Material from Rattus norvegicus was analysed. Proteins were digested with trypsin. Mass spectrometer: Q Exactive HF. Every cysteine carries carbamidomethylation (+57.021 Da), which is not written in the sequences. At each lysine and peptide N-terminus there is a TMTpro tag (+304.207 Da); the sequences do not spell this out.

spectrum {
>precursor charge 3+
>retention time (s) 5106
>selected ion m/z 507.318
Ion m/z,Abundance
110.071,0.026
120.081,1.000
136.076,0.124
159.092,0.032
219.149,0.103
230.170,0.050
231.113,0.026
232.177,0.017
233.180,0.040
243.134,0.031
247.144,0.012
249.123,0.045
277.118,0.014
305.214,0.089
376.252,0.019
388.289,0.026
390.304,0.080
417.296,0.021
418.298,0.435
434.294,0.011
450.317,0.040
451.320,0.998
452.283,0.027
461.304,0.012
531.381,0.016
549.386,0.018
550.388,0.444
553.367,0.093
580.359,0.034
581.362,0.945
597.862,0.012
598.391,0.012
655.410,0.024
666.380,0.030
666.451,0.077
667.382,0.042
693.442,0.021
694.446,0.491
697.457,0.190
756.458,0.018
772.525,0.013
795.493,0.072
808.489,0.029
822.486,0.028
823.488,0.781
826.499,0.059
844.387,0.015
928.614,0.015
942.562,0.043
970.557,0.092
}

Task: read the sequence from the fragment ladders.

Precursor neutral mass is 1518.932 Da (m/z 507.318, charge state 3+).

Here is the y series, read from the C-terminus and starting from water plus a proton (19.018):
y1 451.320: +432.302 = K(+304.21)
y2 550.388: +99.068 = V
y3 697.457: +147.069 = F
y4 826.499: +129.042 = E
The gap from the last y ion to the whole peptide (MH+) is 693.44, which corresponds to a gap that this step does not resolve

The b-ion series, read from the N-terminus, with a start of 1.007 (one proton):
b1 418.298: +417.291 = L/I with the terminal +304.21
b2 581.362: +163.064 = Y
b3 694.446: +113.084 = L/I
b4 823.488: +129.042 = E
b5 970.557: +147.069 = F
What is left from the last b ion to MH+ less water: 531.37 = maybe K(+304.21) + V; order not shown

Sequence matched: LYIEFVK (theoretical mass 1518.931 Da). These steps cannot tell L from I.

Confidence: confident, 99%
Peak annotations:
y1 +K 451.320
y2 +V 550.388
y3 +F 697.457
y4 +E 826.499
b1 +L 418.298
b2 +Y 581.362
b3 +I 694.446
b4 +E 823.488
b5 +F 970.557
y1-NH3 434.294
y4-H2O 808.489
a1 390.304
a2 553.367
a3 666.451
a4 795.493
a5 942.562
int(FV-CO) 219.149
int(IE) 243.134
int(FV) 247.144
int(EF-CO) 249.123
int(EF) 277.118
Imm-F 120.081
Imm-Y 136.076
whole tag 305.214